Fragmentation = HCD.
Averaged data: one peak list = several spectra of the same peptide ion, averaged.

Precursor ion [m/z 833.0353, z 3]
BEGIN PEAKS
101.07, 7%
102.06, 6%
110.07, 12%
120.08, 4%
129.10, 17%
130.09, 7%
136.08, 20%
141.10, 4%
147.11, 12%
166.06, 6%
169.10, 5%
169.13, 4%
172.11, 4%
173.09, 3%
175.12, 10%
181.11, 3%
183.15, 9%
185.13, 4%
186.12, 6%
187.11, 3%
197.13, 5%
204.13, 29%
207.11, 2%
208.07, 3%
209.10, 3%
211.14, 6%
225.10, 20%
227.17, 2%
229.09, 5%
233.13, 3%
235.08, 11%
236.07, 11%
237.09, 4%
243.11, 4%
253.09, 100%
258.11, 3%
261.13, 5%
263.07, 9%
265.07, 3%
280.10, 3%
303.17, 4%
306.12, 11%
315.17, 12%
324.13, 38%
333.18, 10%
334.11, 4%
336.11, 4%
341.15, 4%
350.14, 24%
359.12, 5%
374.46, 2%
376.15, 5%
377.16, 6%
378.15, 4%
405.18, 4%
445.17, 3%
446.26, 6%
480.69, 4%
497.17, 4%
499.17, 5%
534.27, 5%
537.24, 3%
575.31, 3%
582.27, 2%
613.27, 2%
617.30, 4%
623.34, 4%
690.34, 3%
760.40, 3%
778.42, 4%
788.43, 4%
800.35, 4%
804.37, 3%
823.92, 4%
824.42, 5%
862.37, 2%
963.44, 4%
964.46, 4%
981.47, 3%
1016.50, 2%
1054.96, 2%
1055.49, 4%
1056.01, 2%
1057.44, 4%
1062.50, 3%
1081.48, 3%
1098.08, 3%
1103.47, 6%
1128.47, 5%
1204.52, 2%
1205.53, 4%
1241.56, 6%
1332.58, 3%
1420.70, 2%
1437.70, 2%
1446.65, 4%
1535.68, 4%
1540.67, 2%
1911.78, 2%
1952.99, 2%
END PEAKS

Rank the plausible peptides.
DHAPLM[Oxidation]QEINQTGGYNDEIEGK plus a sodium ion in place of a proton (+21.982 Da), site not determined
How sure: secure, 99%

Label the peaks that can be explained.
[(101.07, "imm. Q"), (102.06, "imm. E"), (110.07, "imm. H"), (129.10, "y1-H2O"), (130.09, "y1-NH3"), (136.08, "imm. Y"), (141.10, "int AP-CO"), (147.11, "y1"), (169.10, "int AP"), (181.11, "int HA-CO"), (183.15, "int PL-CO"), (186.12, "y2-H2O"), (187.11, "y2-NH3"), (204.13, "y2"), (209.10, "int HA"), (211.14, "int PL"), (225.10, "a2"), (233.13, "int LM[Oxidation]-CO"), (235.08, "b2-H2O"), (243.11, "int NQ"), (253.09, "b2"), (261.13, "int LM[Oxidation]"), (306.12, "b3-H2O"), (315.17, "y3-H2O"), (324.13, "b3"), (333.18, "y3"), (341.15, "b6++"), (359.12, "int NDE"), (405.18, "b7++"), (446.26, "y4"), (480.69, "b8++"), (534.27, "b5"), (537.24, "b9++"), (575.31, "y5"), (617.30, "b6-CH4SO"), (690.34, "y6"), (804.37, "y7"), (1081.48, "y10")]

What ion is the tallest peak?
Ion b2 is the peak at m/z 253.09: the first 2 residues (DH), charge 1+.

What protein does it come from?
ATP synthase subunit alpha (atpA, P0ABB0), residues 478 to 499.

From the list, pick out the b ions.
b2, b3, b5, b6, b7, b8 and b9.

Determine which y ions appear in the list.
y1, y2, y3, y4, y5, y6, y7 and y10.